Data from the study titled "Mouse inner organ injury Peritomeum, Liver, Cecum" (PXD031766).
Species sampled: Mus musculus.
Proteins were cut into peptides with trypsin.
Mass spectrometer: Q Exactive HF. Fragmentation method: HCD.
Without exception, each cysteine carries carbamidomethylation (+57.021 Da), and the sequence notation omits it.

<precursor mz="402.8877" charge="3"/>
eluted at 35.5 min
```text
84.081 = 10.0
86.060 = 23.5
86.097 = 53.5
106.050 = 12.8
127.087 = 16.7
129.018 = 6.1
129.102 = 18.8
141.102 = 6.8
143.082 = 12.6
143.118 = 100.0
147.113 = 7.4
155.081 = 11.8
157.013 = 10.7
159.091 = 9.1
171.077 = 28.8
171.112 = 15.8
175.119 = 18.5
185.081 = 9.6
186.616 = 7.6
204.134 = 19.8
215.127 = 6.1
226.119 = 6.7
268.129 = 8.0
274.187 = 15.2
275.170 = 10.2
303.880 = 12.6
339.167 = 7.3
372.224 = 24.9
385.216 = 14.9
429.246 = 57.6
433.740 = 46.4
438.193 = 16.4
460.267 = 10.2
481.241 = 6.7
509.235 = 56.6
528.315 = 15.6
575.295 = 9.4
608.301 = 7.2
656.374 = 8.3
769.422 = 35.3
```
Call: GLP(ox)GPP(ox)GAVGPAGK
Estimated confidence: favoured, 70%
Other candidates: nothing close
Peak identities: 84.08 is immonium K-NH3; 86.10 is immonium L/I; 127.09 is int(GP-CO); 129.10 is y_1-H2O; 143.08 is int(P(ox)G-CO); 143.12 is a_2; 147.11 is y_1; 155.08 is int(GP); 171.08 is int(P(ox)G); 171.11 is b_2; 186.62 is y_4²⁺; 204.13 is y_2; 215.13 is y_5²⁺; 226.12 is int(GPA); 268.13 is int(P(ox)GP); 275.17 is y_3; 339.17 is int(PP(ox)GA); 372.22 is y_4; 385.22 is y_9²⁺; 429.25 is y_5; 433.74 is y_10²⁺; 509.24 is int(P(ox)GPP(ox)GA); 528.32 is y_6; 608.30 is b_7; 656.37 is y_8; 769.42 is y_9